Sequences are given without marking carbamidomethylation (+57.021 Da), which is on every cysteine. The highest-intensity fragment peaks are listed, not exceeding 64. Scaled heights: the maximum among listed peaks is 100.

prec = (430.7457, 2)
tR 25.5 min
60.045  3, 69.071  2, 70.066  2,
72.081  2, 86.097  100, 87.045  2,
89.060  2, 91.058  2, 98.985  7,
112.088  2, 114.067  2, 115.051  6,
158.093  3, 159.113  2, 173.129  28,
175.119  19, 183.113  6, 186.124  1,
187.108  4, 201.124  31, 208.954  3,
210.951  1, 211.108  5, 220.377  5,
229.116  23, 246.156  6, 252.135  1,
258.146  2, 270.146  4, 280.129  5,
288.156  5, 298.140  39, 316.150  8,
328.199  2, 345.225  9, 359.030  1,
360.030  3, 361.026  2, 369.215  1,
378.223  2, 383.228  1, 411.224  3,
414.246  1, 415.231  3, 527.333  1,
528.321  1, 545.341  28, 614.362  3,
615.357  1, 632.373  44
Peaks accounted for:
- y1 +R, 175.119
- y2 +A, 246.156
- y3 +V, 345.225
- y5 +IS, 545.341
- y6 +S, 632.373
- b2 +(fo)-SI, 229.116
- b3 +S, 316.150
- y1-NH3, 158.093
- y3-NH3, 328.199
- y4-H2O, 414.246
- y4-NH3, 415.231
- y5-H2O, 527.333
- y6-H2O, 614.362
- b2-H2O, 211.108
- b3-H2O, 298.140
- b4-H2O, 411.224
- a2, 201.124
- a3, 288.156
- internal SV-CO, 159.113
- internal SV, 187.108
- internal SVA, 258.146
- imm. S, 60.045
- imm. V, 72.081
- imm. L/I, 86.097
- imm. R-NH3, 112.088
Match: (fo)-SISISVAR (prob. 65%) / S(fo)ISISVAR (prob. 20%)
Same sequence; the site is what is uncertain.
From protein: Keratin, type II cytoskeletal 1 (KRT1, P04264); Location: 75-82; Species: Homo sapiens; Measured neutral mass: 859.477 Da

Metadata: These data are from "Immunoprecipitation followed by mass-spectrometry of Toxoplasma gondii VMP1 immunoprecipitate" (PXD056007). The biological material was derived from Toxoplasma gondii RH. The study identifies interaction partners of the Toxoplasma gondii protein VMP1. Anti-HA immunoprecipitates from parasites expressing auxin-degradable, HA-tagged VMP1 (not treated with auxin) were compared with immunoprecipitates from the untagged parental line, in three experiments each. Recorded for this sample: strain: RH TIR1; material: tachyzoites grown in human foreskin fibroblasts; genotype: VMP1 auxin-inducible degron, HA-tagged; treatment: no auxin (IAA); time: 48 h post-infection; extract: anti-HA immunoprecipitate. Proteolysis was carried out with trypsin. MS/MS on Q Exactive HF, fragmentation by HCD.